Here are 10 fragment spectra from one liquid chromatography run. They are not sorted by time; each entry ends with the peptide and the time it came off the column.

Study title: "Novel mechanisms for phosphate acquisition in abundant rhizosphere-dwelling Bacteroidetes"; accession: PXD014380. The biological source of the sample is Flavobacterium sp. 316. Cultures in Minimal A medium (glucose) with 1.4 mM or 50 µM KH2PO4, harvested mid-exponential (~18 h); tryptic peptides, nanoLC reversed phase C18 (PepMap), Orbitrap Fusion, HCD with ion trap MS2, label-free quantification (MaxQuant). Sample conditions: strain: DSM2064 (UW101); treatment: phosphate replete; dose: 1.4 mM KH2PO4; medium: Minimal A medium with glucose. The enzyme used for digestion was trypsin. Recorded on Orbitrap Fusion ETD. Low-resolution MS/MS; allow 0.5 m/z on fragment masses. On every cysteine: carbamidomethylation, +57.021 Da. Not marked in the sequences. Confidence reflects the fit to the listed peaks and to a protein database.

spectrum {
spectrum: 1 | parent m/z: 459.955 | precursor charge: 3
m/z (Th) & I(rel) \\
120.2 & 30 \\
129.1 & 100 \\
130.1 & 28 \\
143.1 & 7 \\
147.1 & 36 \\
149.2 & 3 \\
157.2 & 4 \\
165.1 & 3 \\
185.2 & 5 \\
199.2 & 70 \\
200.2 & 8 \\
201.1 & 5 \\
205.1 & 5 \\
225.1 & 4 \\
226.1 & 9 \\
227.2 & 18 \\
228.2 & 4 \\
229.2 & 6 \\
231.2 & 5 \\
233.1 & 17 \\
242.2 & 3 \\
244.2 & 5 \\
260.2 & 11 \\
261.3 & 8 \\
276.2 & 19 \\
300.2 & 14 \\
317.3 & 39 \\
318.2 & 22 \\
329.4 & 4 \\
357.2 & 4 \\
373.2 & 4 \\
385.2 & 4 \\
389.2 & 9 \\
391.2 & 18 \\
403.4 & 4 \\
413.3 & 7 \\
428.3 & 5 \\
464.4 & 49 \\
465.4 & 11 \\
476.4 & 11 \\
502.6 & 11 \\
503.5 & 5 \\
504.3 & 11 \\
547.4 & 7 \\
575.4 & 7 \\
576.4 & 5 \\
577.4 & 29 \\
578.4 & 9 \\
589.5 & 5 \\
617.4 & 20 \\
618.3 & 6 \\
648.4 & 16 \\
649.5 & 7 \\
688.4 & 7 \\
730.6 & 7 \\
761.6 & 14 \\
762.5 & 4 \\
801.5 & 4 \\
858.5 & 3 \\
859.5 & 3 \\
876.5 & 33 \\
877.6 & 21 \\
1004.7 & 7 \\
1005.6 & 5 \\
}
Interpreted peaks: {"147.1": "y1", "260.2": "y2", "317.3": "y3", "464.4": "y4", "577.4": "y5", "648.4": "y6", "761.6": "y7", "876.5": "y8", "1004.7": "y9", "227.2": "b2", "617.4": "b5", "730.6": "b6", "801.5": "b7", "129.1": "y1-H2O", "242.2": "y2-H2O", "858.5": "y8-H2O", "199.2": "a2", "300.2": "y3-NH3 or b5-H2O 2+", "120.2": "F immonium", "465.4": "y4 iso1", "578.4": "y5 iso1", "618.3": "b5 iso1", "649.5": "y6 iso1", "762.5": "y7 iso1", "877.6": "y8 iso1", "1005.6": "y9 iso1"}
Peptide call: LIFKDIALFGIK
ID confidence: very high
Elution time: 51.4 minutes

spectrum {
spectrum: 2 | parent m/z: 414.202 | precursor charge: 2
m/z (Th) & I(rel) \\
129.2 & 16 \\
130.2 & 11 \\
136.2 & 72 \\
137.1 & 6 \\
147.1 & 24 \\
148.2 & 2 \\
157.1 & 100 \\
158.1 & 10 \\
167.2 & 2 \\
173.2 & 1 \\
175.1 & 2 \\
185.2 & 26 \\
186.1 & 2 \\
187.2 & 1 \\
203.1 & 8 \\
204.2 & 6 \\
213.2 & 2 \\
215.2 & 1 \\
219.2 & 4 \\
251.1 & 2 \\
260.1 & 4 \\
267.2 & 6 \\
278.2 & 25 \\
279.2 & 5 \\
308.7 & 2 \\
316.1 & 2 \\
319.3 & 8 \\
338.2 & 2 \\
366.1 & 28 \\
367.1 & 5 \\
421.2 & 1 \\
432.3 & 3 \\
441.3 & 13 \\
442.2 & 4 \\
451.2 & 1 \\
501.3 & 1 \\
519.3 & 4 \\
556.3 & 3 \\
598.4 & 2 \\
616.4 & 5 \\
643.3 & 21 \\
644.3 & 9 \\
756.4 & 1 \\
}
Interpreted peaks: {"147.1": "y1", "278.2": "y2", "441.3": "y3", "556.3": "y4", "643.3": "y5", "185.2": "b2", "129.2": "y1-H2O", "260.1": "y2-H2O", "157.1": "a2", "136.2": "Y immonium", "442.2": "y3 iso1", "644.3": "y5 iso1"}
Peptide call: AISDYMK
ID confidence: very high
Elution time: 35.6 minutes

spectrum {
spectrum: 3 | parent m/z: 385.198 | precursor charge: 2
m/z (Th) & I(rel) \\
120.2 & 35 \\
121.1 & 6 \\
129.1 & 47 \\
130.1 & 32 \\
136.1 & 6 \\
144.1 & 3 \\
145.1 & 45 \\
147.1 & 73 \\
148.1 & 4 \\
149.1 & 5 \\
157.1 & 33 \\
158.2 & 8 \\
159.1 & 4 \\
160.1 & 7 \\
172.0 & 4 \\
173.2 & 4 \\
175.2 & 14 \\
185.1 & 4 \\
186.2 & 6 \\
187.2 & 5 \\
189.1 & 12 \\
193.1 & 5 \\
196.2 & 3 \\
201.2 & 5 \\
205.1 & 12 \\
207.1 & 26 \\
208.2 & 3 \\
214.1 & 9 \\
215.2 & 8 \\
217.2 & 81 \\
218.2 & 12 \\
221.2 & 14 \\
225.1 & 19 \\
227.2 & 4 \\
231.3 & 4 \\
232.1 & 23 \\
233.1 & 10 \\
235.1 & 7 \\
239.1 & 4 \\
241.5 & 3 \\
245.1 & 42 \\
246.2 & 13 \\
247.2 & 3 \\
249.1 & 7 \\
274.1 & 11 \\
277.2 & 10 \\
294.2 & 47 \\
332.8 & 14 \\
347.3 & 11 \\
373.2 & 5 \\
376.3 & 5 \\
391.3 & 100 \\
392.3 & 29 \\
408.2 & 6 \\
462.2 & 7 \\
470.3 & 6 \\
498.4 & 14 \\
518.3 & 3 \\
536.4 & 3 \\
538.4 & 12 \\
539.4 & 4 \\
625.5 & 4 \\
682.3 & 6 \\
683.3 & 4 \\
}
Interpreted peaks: {"147.1": "y1", "294.2": "y2", "391.3": "y3", "538.4": "y4", "682.3": "y6", "145.1": "b2", "232.1": "b3", "129.1": "y1-H2O", "277.2": "y2-NH3", "373.2": "y3-H2O", "332.8": "y6-H2O 2+", "214.1": "b3-H2O", "120.2": "F immonium", "392.3": "y3 iso1", "539.4": "y4 iso1"}
Peptide call: SGSFPFK
ID confidence: very high
Elution time: 37.3 minutes

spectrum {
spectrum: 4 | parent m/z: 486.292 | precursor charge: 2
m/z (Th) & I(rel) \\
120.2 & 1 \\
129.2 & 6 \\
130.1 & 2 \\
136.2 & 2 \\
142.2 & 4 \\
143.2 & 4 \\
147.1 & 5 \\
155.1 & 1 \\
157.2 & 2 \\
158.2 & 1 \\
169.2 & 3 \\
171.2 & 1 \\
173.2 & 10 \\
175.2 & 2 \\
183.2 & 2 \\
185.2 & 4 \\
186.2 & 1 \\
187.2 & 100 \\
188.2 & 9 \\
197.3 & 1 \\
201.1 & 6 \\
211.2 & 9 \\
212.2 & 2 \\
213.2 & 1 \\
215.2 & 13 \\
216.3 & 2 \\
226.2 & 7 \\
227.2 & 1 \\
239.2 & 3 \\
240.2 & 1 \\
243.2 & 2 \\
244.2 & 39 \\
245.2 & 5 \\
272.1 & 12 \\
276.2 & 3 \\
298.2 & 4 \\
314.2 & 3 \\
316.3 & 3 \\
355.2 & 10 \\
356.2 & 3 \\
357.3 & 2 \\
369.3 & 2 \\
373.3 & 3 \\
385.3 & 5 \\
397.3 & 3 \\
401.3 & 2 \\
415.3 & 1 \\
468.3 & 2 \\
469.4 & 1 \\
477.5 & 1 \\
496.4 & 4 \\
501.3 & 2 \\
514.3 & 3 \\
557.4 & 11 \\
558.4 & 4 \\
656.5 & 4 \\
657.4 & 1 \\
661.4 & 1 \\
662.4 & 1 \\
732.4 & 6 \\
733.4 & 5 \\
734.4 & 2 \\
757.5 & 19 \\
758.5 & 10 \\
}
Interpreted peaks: {"147.1": "y1", "244.2": "y2", "373.3": "y3", "557.4": "y5", "656.5": "y6", "757.5": "y7", "215.2": "b2", "316.3": "b3", "129.2": "y1-H2O", "226.2": "y2-H2O", "355.2": "y3-H2O", "298.2": "b3-H2O", "397.3": "b4-H2O", "187.2": "a2", "558.4": "y5 iso1", "657.4": "y6 iso1", "758.5": "y7 iso1"}
Peptide call: TLTVALEPK
ID confidence: very high
Elution time: 38.0 minutes

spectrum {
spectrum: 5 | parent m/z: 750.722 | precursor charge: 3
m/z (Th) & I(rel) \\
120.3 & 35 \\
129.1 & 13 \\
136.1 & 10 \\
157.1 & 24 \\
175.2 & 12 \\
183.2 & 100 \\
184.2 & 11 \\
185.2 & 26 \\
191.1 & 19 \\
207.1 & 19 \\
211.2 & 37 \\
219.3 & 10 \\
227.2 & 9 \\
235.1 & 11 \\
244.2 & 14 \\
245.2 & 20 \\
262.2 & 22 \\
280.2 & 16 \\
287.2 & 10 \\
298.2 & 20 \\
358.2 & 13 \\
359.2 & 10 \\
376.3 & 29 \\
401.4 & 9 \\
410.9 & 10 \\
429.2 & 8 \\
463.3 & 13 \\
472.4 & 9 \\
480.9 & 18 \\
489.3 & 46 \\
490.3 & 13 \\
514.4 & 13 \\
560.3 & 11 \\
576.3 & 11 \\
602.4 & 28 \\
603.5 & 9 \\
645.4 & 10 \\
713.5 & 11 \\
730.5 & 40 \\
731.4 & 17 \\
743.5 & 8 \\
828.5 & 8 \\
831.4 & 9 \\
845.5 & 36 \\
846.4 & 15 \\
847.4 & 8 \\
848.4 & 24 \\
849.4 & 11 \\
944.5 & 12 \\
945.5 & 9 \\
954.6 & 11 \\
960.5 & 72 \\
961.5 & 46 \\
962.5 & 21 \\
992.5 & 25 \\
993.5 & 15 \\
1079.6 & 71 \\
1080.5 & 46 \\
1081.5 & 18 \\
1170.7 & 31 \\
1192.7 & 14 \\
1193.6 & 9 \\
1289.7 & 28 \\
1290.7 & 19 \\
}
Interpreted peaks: {"175.2": "y1", "262.2": "y2", "376.3": "y3", "489.3": "y4", "602.4": "y5", "730.5": "y6", "845.5": "y7", "992.5": "y8", "1079.6": "y9", "1192.7": "y10", "1289.7": "y11", "645.4": "y11 2+", "219.3": "b2", "576.3": "b5", "848.4": "b8", "157.1": "y1-H2O", "244.2": "y2-H2O", "358.2": "y3-H2O", "713.5": "y6-NH3", "831.4": "b8-NH3", "944.5": "b9-NH3", "191.1": "a2", "245.2": "y2-NH3 or y4 2+", "120.3": "F immonium", "490.3": "y4 iso1", "603.5": "y5 iso1", "731.4": "y6 iso1", "846.4": "y7 iso1", "849.4": "b8 iso1", "945.5": "b9-NH3 iso1", "993.5": "y8 iso1", "1080.5": "y9 iso1", "1193.6": "y10 iso1", "1290.7": "y11 iso1"}
Peptide call: AFNDKNSALPISFDQILNSR
ID confidence: very high
Elution time: 51.0 minutes

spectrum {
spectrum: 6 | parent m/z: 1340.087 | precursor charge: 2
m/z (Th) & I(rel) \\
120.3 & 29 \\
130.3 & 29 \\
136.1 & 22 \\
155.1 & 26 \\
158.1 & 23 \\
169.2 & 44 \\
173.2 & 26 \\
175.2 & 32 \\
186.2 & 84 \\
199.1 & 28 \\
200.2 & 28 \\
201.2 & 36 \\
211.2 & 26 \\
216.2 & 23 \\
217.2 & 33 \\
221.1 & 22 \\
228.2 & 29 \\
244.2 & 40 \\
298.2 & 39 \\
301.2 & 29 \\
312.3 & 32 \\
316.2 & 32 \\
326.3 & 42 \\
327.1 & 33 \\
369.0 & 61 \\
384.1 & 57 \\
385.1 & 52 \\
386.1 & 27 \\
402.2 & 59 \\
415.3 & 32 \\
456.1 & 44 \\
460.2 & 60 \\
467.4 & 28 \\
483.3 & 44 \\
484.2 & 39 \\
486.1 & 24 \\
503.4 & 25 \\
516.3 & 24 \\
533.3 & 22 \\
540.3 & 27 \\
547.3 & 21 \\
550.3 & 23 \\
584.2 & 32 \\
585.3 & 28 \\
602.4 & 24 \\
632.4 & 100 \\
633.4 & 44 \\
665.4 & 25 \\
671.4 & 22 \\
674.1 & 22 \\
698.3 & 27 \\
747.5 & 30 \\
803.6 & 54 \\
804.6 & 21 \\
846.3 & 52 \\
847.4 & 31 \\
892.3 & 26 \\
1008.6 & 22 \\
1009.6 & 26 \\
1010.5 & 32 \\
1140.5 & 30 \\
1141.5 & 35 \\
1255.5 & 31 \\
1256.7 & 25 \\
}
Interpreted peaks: {"175.2": "y1", "460.2": "y3", "632.4": "y5", "747.5": "y6", "846.3": "y7", "1009.6": "y8", "1140.5": "y9", "1255.5": "y10", "186.2": "b2", "301.2": "b3", "402.2": "b4", "169.2": "b2-NH3", "384.1": "b4-H2O", "483.3": "b5-H2O", "892.3": "b8-H2O", "1008.6": "b9-NH3", "158.1": "a2 or y1-NH3", "120.3": "F immonium", "136.1": "Y immonium", "633.4": "y5 iso1", "847.4": "y7 iso1", "1256.7": "y10 iso1"}
Peptide call: NADTVFDFDTQGIDMYVDGDWVR
ID confidence: very high
Elution time: 56.8 minutes

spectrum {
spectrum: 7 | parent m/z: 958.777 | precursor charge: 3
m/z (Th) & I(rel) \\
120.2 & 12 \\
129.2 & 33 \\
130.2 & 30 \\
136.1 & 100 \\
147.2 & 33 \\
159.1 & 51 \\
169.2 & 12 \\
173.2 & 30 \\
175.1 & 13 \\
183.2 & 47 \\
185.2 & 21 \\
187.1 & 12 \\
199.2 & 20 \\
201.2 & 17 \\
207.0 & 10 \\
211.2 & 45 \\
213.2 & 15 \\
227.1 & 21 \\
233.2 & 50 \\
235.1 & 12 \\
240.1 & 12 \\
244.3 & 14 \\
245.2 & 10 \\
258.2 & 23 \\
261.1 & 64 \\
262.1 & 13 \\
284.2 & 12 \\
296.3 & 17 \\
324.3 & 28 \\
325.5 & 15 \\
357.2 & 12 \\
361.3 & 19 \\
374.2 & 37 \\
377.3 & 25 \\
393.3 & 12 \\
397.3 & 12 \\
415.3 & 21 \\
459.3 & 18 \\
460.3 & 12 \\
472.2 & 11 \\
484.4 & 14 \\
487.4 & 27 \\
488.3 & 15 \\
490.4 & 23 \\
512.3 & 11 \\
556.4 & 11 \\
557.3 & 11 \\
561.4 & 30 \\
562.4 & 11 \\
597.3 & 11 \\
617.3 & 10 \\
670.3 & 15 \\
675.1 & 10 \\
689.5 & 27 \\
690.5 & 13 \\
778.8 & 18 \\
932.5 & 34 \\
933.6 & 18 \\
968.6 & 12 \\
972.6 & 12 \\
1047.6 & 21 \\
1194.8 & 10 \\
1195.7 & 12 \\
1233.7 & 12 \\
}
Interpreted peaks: {"147.2": "y1", "377.3": "y3", "490.4": "y4", "561.4": "y5", "689.5": "y6", "932.5": "y8", "1047.6": "y9", "1233.7": "y10", "675.1": "y11 2+", "972.6": "y16 2+", "1194.8": "y20 2+", "261.1": "b2", "374.2": "b3", "487.4": "b4", "129.2": "y1-H2O", "258.2": "y2-H2O", "556.4": "b5-H2O", "233.2": "a2", "136.1": "Y immonium", "159.1": "W immonium", "562.4": "y5 iso1", "690.5": "y6 iso1", "933.6": "y8 iso1"}
Peptide call: YPIISIEDGMYEDDWDGWKALTEK
ID confidence: very high
Elution time: 54.0 minutes

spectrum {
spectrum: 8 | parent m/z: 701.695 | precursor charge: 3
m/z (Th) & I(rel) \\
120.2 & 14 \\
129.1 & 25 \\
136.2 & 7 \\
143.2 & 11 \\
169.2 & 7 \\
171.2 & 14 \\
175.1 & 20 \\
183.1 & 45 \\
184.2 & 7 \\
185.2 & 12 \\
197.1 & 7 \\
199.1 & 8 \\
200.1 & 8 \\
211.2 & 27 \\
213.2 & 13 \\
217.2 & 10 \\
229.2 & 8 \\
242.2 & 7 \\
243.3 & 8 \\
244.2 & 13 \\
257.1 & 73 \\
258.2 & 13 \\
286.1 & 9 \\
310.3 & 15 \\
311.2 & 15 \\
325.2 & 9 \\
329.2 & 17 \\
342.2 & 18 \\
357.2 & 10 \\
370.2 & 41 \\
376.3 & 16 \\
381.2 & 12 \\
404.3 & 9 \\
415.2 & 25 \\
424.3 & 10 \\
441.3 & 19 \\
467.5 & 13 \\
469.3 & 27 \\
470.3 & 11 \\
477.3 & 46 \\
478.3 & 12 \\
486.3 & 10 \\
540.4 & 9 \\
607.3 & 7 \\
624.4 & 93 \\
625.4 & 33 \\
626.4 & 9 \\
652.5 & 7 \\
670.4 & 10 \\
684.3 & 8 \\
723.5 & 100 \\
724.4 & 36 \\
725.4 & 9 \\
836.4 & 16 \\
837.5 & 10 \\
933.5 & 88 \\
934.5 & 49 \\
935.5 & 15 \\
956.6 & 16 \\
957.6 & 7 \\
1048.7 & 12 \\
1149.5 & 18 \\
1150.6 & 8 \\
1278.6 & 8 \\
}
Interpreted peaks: {"175.1": "y1", "376.3": "y3", "477.3": "y4", "624.4": "y5", "723.5": "y6", "836.4": "y7", "933.5": "y8", "467.5": "y8 2+", "1048.7": "y9", "1149.5": "y10", "1278.6": "y11", "129.1": "b2", "257.1": "b3", "370.2": "b4", "469.3": "b5", "540.4": "b6", "607.3": "y5-NH3", "229.2": "a3", "342.2": "a4", "441.3": "a5", "684.3": "a8", "120.2": "F immonium", "470.3": "b5 iso1", "478.3": "y4 iso1", "625.4": "y5 iso1", "724.4": "y6 iso1", "837.5": "y7 iso1", "934.5": "y8 iso1", "1150.6": "y10 iso1"}
Peptide call: GAQLVADGLETDPIVFTSNR
ID confidence: very high
Elution time: 50.3 minutes

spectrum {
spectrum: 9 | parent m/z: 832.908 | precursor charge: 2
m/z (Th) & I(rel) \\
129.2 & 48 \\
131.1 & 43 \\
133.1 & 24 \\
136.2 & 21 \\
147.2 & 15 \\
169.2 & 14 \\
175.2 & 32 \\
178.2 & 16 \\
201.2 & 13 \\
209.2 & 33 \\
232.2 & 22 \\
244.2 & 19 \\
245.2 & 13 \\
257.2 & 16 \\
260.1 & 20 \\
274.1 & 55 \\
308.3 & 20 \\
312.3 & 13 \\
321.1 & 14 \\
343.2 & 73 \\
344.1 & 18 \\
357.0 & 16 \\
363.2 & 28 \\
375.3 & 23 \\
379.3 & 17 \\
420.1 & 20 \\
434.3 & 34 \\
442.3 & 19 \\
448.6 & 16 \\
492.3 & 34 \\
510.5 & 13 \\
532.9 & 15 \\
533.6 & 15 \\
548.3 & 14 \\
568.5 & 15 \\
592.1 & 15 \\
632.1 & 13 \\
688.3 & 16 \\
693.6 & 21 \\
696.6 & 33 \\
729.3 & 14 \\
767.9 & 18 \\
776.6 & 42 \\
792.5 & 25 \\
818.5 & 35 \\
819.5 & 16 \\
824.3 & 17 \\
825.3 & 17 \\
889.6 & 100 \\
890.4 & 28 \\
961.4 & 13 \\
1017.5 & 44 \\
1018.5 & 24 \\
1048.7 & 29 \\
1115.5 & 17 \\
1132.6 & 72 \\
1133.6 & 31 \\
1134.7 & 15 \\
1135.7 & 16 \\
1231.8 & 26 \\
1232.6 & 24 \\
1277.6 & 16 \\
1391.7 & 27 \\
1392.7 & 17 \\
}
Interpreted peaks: {"175.2": "y1", "363.2": "y3", "492.3": "y4", "818.5": "y7", "889.6": "y8", "1017.5": "y9", "1132.6": "y10", "1231.8": "y11", "1391.7": "y12", "696.6": "y12 2+", "776.6": "y13 2+", "274.1": "b2", "434.3": "b3", "961.4": "b8", "244.2": "y2-H2O", "819.5": "y7 iso1", "890.4": "y8 iso1", "1018.5": "y9 iso1", "1133.6": "y10 iso1", "1232.6": "y11 iso1", "1392.7": "y12 iso1"}
Peptide call: LCCVDKANVLETSR
ID confidence: very high
Elution time: 33.9 minutes

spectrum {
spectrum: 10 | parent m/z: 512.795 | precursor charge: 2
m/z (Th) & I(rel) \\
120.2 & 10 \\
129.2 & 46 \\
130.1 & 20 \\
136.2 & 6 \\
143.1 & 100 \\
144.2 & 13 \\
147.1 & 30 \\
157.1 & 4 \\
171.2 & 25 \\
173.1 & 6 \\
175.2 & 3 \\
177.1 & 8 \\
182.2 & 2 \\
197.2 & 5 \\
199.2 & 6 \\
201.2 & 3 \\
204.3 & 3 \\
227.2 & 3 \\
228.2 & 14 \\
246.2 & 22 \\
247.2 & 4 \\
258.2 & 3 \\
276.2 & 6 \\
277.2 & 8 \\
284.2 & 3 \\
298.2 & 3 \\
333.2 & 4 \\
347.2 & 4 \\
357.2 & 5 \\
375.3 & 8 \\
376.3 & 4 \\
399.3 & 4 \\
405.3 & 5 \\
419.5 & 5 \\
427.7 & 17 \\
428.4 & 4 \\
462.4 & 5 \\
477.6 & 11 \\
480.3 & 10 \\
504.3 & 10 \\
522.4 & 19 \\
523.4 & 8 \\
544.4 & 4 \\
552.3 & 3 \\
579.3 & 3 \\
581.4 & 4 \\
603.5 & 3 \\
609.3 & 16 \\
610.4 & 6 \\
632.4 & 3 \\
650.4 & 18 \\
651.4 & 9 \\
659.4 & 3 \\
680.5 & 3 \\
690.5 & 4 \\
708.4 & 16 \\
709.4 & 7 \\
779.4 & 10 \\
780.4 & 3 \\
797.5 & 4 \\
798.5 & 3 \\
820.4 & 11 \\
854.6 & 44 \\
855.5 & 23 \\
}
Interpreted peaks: {"147.1": "y1", "246.2": "y2", "522.4": "y4", "797.5": "y6", "399.3": "y6 2+", "854.6": "y7", "427.7": "y7 2+", "477.6": "y8 2+", "171.2": "b2", "228.2": "b3", "779.4": "b7", "129.2": "y1-H2O", "143.1": "a2", "347.2": "a4", "375.3": "y3 or b4", "650.4": "y5 or b6", "120.2": "F immonium", "523.4": "y4 iso1", "855.5": "y7 iso1"}
Peptide call: AVGFKFEVK
ID confidence: very high
Elution time: 37.5 minutes